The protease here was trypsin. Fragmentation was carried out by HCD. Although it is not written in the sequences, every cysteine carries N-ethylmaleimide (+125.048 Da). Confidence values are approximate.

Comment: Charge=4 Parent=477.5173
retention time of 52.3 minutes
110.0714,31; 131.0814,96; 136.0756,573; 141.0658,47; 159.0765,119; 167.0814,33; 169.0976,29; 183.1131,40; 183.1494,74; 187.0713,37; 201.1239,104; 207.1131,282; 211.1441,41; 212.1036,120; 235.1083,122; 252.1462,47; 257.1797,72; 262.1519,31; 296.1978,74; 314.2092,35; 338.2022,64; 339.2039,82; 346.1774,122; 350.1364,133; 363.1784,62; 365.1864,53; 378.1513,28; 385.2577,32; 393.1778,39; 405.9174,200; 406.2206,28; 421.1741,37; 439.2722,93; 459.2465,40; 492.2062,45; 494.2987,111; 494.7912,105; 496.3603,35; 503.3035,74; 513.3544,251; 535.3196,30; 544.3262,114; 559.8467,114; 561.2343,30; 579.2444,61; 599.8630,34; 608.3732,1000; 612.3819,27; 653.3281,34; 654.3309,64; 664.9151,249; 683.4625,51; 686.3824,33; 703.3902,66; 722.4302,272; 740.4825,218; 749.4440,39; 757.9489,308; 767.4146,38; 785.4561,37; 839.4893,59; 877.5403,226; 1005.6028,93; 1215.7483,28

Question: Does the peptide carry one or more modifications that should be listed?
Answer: Nope.

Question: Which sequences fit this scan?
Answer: ASAYADLPIQHGGIPLRK
Match confidence: very high, 99%

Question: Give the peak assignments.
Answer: 608.3732 is y11++ | 136.0756 is immonium Y | 757.9489 is y14++ | 207.1131 is int(AY-CO) | 722.4302 is y13++ | 513.3544 is y4 | 664.9151 is y12++ | 877.5403 is y8 | 740.4825 is y7 | 405.9174 is y11+++ | 350.1364 is int(YAD) | 235.1083 is int(AY) | 212.1036 is b3-H2O | 159.0765 is b2 | 559.8467 is y10++ | 494.7912 is y9-NH3++ | 131.0814 is a2 | 439.2722 is y8++ | 1005.6028 is y9 | 339.2039 is int(PIQ) | 503.3035 is y9++ | 183.1494 is int(LP-CO) | 257.1797 is y4++ | 579.2444 is b6 | 839.4893 is y15++ | 365.1864 is a4 | 683.4625 is y6 | 141.0658 is b2-H2O | 211.1441 is int(LP) | 393.1778 is b4 | 421.1741 is int(AYAD) | 187.0713 is int(AD) | 599.8630 is y11-NH3++ | 110.0714 is immonium H | 561.2343 is b6-H2O | 1215.7483 is y11

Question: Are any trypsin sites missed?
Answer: Missed after R17; count 1.

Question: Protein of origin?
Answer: NADH dehydrogenase (Ubiquinone) 1 alpha subcomplex 9 (Rt10032_c08g3510, A0A511KGJ6, Rhodotorula toruloides), residues 355 to 372 (not unique: other genes encoding it, 1).